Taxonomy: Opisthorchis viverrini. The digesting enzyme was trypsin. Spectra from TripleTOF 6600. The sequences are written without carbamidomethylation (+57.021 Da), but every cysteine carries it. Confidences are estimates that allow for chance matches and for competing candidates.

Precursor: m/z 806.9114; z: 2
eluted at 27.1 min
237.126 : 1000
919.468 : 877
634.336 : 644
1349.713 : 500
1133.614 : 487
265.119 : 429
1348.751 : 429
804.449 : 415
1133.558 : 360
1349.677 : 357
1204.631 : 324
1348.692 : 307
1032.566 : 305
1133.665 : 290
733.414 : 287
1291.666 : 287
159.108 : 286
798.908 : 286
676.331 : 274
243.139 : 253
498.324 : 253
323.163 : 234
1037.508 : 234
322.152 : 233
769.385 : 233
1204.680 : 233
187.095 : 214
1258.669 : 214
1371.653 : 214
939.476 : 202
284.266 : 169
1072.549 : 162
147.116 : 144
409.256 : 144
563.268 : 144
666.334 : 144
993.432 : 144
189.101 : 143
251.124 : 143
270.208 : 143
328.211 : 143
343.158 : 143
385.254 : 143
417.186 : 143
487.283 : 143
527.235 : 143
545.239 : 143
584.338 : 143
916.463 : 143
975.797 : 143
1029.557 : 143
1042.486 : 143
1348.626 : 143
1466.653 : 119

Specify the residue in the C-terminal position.
K, that is, lysine.

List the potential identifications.
TYGSATLDAVSASIEK [very high, 99%]

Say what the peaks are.
a2 237.126, y9 919.468, y6 634.336, y11 1133.614, b2 265.119, y8 804.449, y12 1204.631, y14 1348.692, y10 1032.566, y7 733.414, y13 1291.666, b7-H2O 676.331, y14-NH3^2 666.334

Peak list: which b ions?
b2.

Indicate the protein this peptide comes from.
BRO1 domain-containing protein (T265_08792, A0A074ZIZ3), residues 81 to 96 (other genes whose proteins hold it: 2).

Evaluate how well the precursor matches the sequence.
Against the calculated m/z of 806.9069, the error is +5.6 ppm.